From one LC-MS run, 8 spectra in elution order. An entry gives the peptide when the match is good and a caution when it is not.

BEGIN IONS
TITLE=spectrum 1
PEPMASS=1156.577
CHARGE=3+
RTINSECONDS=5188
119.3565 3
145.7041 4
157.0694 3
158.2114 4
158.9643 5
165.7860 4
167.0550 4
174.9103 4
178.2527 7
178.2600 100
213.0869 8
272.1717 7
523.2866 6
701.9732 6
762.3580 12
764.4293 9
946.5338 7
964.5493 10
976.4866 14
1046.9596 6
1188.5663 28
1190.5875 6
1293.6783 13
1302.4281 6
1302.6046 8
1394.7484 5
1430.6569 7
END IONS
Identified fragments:
| m/z | ion |
|---|---|
| 213.0869 | internal-PD |
| 272.1717 | y2 |
| 523.2866 | b2 |
| 762.3580 | y7 |
| 764.4293 | b4 |
| 946.5338 | b6-H2O |
| 964.5493 | b6 |
| 976.4866 | y9 |
| 1188.5663 | y11 |
| 1293.6783 | b9 |
| 1302.6046 | y12 |
| 1430.6569 | y13 |
Peptide matches:
1. [TMTpro]-SMLQSLSQNPDLAAQM[Oxidation]QNPDTLSAMSNPR picked at isotope +2, leaning
2. [TMTpro]-SMLQSLSQNP[Oxidation]DLAAQMQNPDTLSAMSNPR picked at isotope +2, doubtful
Localization is not certain.
Protein's organism: Mus musculus

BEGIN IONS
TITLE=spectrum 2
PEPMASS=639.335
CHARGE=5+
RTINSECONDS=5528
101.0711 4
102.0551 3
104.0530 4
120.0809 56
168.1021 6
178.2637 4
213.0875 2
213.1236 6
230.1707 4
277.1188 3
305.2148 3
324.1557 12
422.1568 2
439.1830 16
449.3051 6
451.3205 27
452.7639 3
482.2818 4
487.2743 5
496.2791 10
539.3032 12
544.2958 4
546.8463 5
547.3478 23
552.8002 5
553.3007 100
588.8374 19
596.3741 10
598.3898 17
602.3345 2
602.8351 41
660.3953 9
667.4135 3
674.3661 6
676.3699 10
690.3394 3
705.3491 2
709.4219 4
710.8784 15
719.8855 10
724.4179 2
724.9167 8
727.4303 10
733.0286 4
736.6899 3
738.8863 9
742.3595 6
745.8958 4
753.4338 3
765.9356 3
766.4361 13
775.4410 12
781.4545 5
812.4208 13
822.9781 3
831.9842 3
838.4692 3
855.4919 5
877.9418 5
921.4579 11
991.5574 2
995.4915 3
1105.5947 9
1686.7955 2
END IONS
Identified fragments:
| m/z | ion |
|---|---|
| 101.0711 | immonium Q |
| 102.0551 | immonium E |
| 104.0530 | immonium M |
| 120.0809 | immonium F |
| 277.1188 | internal-EF |
| 305.2148 | intact tag |
| 451.3205 | y1 |
| 452.7639 | b6^2 |
| 487.2743 | b7-H2O^2 |
| 496.2791 | b7^2 |
| 544.2958 | b8-H2O^2 |
| 553.3007 | b8^2 |
| 598.3898 | y2 |
| 602.8351 | b9^2 |
| 676.3699 | b10^2 |
| 709.4219 | y3-H2O |
| 710.8784 | b11-H2O^2 |
| 719.8855 | b11^2 |
| 727.4303 | y3 |
| 738.8863 | y9^2 |
| 812.4208 | y10^2 |
| 838.4692 | y4-NH3 |
| 855.4919 | y4 |
| 877.9418 | y11^2 |
| 921.4579 | y12^2 |
| 991.5574 | b7 |
| 1105.5947 | b8 |
Peptide matches:
1. [TMTpro]-RIEGGSSNVFSMFEQTQIQEFK[TMTpro] with a sodium ion in place of a proton (+21.982 Da) (unlocalised), fairly confident

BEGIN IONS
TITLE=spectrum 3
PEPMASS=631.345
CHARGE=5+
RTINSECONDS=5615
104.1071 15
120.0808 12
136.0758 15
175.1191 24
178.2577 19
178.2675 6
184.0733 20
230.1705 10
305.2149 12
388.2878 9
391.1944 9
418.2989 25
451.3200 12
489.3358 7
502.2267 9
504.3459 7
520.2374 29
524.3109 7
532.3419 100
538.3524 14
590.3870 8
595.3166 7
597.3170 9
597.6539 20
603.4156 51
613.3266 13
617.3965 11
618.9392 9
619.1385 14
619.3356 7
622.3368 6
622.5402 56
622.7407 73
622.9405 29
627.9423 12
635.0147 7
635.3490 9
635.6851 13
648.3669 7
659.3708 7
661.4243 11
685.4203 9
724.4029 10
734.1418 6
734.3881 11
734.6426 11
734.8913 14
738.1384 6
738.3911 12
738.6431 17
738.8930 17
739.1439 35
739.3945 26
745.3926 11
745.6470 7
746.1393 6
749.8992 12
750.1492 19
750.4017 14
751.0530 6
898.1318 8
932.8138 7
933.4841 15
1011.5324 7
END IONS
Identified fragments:
| m/z | ion |
|---|---|
| 175.1191 | y1 |
| 305.2149 | intact tag |
| 391.1944 | y3 |
| 418.2989 | b1 |
| 489.3358 | b2 |
| 502.2267 | y4-H2O |
| 520.2374 | y4 |
| 590.3870 | b3 |
| 627.9423 | p-NH3^5 |
| 661.4243 | b4 |
| 751.0530 | y14^3 |
Peptide matches:
1. [TMTpro]-LATALQK[TMTpro]LEEAEK[TMTpro]AADESER and a calcium ion in place of two protons (+37.947 Da), position not fixed by the fragments, tentative

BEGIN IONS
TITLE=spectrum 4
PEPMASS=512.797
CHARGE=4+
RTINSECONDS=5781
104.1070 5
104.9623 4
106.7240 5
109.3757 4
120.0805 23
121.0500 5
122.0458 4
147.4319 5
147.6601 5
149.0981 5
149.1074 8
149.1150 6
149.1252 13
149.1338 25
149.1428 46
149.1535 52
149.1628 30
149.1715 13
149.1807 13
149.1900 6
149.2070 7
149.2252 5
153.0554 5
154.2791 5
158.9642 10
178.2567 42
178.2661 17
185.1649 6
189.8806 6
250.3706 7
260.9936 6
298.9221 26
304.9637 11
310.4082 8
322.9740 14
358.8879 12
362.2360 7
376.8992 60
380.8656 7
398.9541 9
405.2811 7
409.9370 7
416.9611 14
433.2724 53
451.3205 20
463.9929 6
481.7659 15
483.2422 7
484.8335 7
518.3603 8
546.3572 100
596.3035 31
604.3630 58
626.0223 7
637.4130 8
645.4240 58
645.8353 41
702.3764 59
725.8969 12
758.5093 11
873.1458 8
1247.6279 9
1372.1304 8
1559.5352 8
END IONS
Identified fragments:
| m/z | ion |
|---|---|
| 120.0805 | immonium F |
| 362.2360 | b1 |
| 405.2811 | a2 |
| 433.2724 | b2 |
| 451.3205 | y1 |
| 481.7659 | y6^2 |
| 518.3603 | a3 |
| 546.3572 | b3 |
| 596.3035 | y8^2 |
| 645.4240 | b4 |
| 645.8353 | y9^2 |
| 702.3764 | y10^2 |
| 758.5093 | b5 |
Peptide matches:
1. [TMTpro]-GALVIVNDLGGDFK[TMTpro] + a sodium ion in place of a proton (+21.982 Da) (site open), fairly confident
Protein's organism: Mus musculus

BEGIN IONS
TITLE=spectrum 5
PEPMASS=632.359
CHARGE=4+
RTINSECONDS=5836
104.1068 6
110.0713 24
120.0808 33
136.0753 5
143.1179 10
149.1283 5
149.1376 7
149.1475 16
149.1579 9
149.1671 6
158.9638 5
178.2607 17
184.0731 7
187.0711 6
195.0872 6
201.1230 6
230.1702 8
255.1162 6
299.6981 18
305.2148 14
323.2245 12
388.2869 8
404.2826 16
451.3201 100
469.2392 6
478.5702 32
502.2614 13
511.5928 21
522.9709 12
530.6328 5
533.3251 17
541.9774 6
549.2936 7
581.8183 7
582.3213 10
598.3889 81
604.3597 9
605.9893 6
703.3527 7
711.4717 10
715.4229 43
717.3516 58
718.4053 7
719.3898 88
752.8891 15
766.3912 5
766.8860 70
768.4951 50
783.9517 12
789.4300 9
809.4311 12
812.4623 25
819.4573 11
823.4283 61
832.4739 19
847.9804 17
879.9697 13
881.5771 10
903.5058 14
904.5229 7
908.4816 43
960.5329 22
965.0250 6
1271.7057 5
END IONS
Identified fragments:
| m/z | ion |
|---|---|
| 110.0713 | immonium H |
| 120.0808 | immonium F |
| 187.0711 | internal-AD |
| 195.0872 | internal-GH |
| 299.6981 | y2^2 |
| 305.2148 | intact tag |
| 404.2826 | b1 |
| 451.3201 | y1 |
| 522.9709 | y11^3 |
| 533.3251 | b2 |
| 541.9774 | y12^3 |
| 598.3889 | y2 |
| 604.3597 | b3 |
| 711.4717 | y3 |
| 715.4229 | y10^2 |
| 717.3516 | b11^2 |
| 719.3898 | b4 |
| 766.8860 | b12^2 |
| 768.4951 | y4 |
| 783.9517 | y11^2 |
| 812.4623 | y12^2 |
| 823.4283 | b13^2 |
| 832.4739 | b5 |
| 847.9804 | y13^2 |
| 879.9697 | b14^2 |
| 881.5771 | y5 |
| 903.5058 | b6 |
| 904.5229 | y14^2 |
| 908.4816 | b15^2 |
| 960.5329 | b7 |
| 965.0250 | b16^2 |
Peptide matches:
1. [TMTpro]-VEADLAGHGQEVLIGLFK[TMTpro], carrying a sodium ion in place of a proton (+21.982 Da) at an undetermined site, fairly confident
Protein's organism: Mus musculus

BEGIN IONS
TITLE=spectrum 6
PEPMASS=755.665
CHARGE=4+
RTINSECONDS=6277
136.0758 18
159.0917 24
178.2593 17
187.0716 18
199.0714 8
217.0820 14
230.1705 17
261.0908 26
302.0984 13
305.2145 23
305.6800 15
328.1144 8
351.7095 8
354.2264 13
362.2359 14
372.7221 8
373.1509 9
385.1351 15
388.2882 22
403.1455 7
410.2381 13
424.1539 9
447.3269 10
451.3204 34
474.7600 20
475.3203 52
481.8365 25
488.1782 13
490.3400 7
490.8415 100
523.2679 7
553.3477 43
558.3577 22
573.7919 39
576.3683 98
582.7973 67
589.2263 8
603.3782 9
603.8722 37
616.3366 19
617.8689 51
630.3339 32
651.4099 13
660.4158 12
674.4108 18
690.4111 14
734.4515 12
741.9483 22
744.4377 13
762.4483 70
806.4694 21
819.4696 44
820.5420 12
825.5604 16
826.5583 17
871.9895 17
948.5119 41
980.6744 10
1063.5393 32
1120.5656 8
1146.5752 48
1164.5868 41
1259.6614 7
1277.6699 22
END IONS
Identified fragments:
| m/z | ion |
|---|---|
| 136.0758 | immonium Y |
| 159.0917 | immonium W |
| 187.0716 | internal-GE |
| 199.0714 | internal-DT-H2O |
| 217.0820 | internal-DT |
| 261.0908 | internal-ME |
| 302.0984 | internal-GED |
| 305.2145 | intact tag |
| 362.2359 | b1 |
| 373.1509 | internal-WGE |
| 403.1455 | internal-GEDT |
| 424.1539 | internal-MEY |
| 447.3269 | a2 |
| 451.3204 | y1 |
| 475.3203 | b2 |
| 488.1782 | internal-WGED |
| 490.8415 | y3^2 |
| 558.3577 | b3-H2O |
| 576.3683 | b3 |
| 603.8722 | y5^2 |
| 651.4099 | y6-H2O^2 |
| 660.4158 | y6^2 |
| 734.4515 | a4 |
| 741.9483 | y7^2 |
| 744.4377 | b4-H2O |
| 762.4483 | b4 |
| 806.4694 | y8^2 |
| 819.4696 | b5 |
| 871.9895 | y9^2 |
| 948.5119 | b6 |
| 980.6744 | y3 |
| 1063.5393 | b7 |
| 1146.5752 | b8-H2O |
| 1164.5868 | b8 |
| 1259.6614 | b9-H2O |
| 1277.6699 | b9 |
Peptide matches:
1. [TMTpro]-GITWGEDTLMEYLEN[Ammonia-loss]PK[TMTpro]K[TMTpro], leaning

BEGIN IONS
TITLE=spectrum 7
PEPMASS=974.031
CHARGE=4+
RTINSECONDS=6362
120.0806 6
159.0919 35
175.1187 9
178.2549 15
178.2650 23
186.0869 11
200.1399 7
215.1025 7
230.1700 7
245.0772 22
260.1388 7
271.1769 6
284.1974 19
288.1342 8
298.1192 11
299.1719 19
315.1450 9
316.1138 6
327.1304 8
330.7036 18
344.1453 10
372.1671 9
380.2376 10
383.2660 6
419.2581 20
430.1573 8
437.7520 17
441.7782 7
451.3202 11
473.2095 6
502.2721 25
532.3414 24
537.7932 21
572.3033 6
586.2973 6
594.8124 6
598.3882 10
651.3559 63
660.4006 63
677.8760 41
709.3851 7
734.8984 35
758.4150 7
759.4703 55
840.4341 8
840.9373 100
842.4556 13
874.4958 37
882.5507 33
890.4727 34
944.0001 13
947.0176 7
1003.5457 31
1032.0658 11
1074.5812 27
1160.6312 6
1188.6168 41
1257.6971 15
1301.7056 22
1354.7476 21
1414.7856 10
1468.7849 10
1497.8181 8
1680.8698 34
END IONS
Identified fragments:
| m/z | ion |
|---|---|
| 120.0806 | immonium F |
| 159.0919 | immonium W |
| 175.1187 | y1 |
| 186.0869 | internal-AN |
| 215.1025 | internal-VD |
| 245.0772 | internal-DE |
| 260.1388 | internal-TW-CO |
| 284.1974 | internal-GLI |
| 288.1342 | internal-TW |
| 299.1719 | internal-ANL |
| 315.1450 | internal-WQ |
| 316.1138 | internal-DEA |
| 327.1304 | internal-PDN |
| 344.1453 | internal-VDE |
| 372.1671 | internal-WQG |
| 383.2660 | internal-GLIV |
| 419.2581 | b1 |
| 430.1573 | internal-DEAN |
| 441.7782 | y5^2 |
| 532.3414 | b2 |
| 660.4006 | b3 |
| 677.8760 | y9^2 |
| 734.8984 | y10^2 |
| 759.4703 | b4 |
| 840.9373 | y12^2 |
| 874.4958 | b5 |
| 882.5507 | y5 |
| 890.4727 | y13^2 |
| 947.0176 | y14^2 |
| 1003.5457 | b6 |
| 1032.0658 | y16^2 |
| 1074.5812 | b7 |
| 1160.6312 | y7 |
| 1188.6168 | b8 |
| 1257.6971 | y8 |
| 1301.7056 | b9 |
| 1354.7476 | y9 |
| 1414.7856 | b10 |
| 1468.7849 | y10 |
| 1497.8181 | b11-H2O |
| 1680.8698 | y12 |
Peptide matches:
1. [TMTpro]-NIQVDEANLLTWQGLIVPDNPPYDK[TMTpro]GAFR picked at isotope +1, confident
Calculated mass: 3891.0816 Da | Protein's organism: Mus musculus

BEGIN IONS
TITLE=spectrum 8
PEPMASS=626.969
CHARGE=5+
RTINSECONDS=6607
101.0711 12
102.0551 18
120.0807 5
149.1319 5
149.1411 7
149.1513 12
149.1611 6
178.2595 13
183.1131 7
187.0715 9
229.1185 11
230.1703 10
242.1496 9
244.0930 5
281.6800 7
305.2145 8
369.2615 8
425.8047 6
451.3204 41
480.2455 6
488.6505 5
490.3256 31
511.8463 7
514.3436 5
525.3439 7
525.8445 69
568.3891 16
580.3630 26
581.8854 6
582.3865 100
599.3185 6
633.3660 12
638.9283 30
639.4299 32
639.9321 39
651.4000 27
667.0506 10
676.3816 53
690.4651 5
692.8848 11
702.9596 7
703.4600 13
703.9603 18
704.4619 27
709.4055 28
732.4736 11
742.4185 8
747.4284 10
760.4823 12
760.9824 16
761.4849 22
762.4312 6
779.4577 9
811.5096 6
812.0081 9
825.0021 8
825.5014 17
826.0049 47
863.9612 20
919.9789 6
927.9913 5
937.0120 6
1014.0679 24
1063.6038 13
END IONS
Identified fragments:
| m/z | ion |
|---|---|
| 101.0711 | immonium Q |
| 102.0551 | immonium E |
| 187.0715 | internal-GE |
| 229.1185 | internal-EV |
| 242.1496 | internal-LQ |
| 244.0930 | internal-GGE |
| 281.6800 | y2-H2O^2 |
| 305.2145 | intact tag |
| 369.2615 | b1^2 |
| 425.8047 | b2^2 |
| 451.3204 | y1 |
| 490.3256 | b3^2 |
| 525.8445 | b4^2 |
| 580.3630 | y2 |
| 582.3865 | b5^2 |
| 638.9283 | b6^2 |
| 639.4299 | b6^2 M+1 |
| 639.9321 | b6^2 M+2 |
| 651.4000 | y3 |
| 692.8848 | y9^2 |
| 702.9596 | b7^2 |
| 742.4185 | y10^2 |
| 762.4312 | y4-NH3 |
| 779.4577 | y4 |
| 863.9612 | y13^2 |
| 927.9913 | y14^2 |
| 1014.0679 | b13^2 |
| 1063.6038 | b14^2 |
Peptide matches:
1. [TMTpro]-K[TMTpro]LEALLQGGEVEEVILQAEK[TMTpro] plus a sodium ion in place of a proton (+21.982 Da), site not determined, fairly confident
Protein's organism: Mus musculus

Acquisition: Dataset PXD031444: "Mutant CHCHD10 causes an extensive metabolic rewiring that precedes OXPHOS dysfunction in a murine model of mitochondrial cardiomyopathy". The origin of the sample is Mus musculus. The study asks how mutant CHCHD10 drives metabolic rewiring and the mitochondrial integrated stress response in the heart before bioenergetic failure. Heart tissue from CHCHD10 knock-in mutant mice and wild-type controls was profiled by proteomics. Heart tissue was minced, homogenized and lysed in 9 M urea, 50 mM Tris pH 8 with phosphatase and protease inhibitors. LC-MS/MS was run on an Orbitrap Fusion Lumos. Sample details: material: heart. The peptides result from digestion with trypsin. Instrument and fragmentation method: Orbitrap Fusion Lumos, HCD.